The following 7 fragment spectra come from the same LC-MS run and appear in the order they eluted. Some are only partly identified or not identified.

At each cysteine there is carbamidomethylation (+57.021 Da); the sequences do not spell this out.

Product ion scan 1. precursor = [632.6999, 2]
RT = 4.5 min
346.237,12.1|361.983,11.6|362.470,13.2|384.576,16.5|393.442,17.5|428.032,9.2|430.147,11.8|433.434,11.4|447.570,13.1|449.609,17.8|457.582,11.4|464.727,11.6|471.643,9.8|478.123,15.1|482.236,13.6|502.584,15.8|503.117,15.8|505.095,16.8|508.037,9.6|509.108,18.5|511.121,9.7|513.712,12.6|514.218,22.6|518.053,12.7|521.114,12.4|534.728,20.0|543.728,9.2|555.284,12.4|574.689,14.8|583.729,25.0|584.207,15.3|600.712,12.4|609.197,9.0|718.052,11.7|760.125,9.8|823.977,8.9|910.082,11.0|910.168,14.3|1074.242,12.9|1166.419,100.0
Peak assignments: y4 at 482.236
What it could be:
1. DGFS(ph)ES(ph)YGSR	50%

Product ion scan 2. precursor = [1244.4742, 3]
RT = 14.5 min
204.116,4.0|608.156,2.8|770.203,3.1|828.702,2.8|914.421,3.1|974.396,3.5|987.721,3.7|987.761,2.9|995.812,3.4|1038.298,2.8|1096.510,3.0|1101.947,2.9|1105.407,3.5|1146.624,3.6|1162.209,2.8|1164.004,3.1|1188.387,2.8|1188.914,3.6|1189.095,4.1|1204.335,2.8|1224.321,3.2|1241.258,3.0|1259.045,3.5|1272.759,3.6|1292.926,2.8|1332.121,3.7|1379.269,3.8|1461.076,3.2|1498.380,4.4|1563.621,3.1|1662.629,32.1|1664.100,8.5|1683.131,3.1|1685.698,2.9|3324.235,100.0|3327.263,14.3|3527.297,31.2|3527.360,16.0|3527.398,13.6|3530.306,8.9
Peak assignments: no assignments
What it could be: unidentified

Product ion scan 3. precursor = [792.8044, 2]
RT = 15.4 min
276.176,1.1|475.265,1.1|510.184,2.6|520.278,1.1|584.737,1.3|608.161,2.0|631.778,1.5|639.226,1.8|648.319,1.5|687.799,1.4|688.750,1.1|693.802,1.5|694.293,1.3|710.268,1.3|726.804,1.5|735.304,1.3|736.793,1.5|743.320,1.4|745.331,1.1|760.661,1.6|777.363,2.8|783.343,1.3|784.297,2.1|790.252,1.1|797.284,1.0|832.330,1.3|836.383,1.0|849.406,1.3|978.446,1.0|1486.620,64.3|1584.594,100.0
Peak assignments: no assignments
What it could be: no confident match

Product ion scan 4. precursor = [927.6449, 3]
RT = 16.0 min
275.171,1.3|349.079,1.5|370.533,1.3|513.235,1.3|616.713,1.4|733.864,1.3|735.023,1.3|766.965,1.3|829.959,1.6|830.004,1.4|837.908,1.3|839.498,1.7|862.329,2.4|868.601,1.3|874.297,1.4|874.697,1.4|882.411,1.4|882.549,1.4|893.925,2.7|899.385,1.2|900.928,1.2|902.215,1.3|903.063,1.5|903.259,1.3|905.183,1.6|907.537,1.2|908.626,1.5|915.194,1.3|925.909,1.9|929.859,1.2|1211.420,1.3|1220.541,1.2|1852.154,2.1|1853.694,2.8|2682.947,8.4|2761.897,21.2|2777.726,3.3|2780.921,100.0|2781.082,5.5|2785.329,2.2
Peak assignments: no assignments
What it could be: unknown

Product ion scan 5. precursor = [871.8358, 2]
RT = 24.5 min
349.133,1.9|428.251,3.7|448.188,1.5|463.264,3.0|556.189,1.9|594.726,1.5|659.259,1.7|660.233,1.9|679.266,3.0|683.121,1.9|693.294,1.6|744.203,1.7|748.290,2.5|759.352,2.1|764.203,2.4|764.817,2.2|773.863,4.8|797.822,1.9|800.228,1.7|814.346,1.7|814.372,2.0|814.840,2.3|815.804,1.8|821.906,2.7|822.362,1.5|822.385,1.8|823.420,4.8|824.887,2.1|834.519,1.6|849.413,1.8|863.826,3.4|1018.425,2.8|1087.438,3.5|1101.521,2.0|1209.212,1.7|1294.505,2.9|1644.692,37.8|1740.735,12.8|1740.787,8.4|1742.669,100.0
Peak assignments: no assignments
What it could be: not identified

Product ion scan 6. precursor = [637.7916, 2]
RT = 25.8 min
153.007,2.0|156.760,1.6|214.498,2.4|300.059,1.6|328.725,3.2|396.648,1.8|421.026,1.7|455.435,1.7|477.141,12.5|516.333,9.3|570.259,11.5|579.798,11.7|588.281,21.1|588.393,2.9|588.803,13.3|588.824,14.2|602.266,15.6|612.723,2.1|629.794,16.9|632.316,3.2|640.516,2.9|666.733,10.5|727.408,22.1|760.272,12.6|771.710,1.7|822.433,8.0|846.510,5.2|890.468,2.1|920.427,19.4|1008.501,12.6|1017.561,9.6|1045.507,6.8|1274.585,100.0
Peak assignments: no assignments
What it could be: none found

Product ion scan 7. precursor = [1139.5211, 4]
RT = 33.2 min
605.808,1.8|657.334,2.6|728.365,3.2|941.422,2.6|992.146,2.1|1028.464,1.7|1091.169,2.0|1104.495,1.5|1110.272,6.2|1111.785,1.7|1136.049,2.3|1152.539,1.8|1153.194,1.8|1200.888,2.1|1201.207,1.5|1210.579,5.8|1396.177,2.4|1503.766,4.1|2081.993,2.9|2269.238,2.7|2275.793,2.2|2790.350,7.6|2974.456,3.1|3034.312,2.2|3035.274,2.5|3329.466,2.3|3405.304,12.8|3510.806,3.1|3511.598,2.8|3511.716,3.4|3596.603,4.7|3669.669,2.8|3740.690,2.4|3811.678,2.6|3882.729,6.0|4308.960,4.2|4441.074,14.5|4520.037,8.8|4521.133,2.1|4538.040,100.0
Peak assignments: no assignments
What it could be: unknown

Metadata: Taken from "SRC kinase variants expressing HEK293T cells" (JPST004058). The origin of the sample is Homo sapiens. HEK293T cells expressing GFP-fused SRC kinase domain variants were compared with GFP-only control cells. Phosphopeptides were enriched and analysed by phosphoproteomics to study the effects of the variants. Lysate digested with EasyPep Mini kit; phosphopeptides enriched with High-Select TiO2 kit; LC-MS/MS. Experimental condition: strain: HEK293T; material: cell lysate; extract: TiO2 phosphopeptide enrichment. Proteins were digested with trypsin.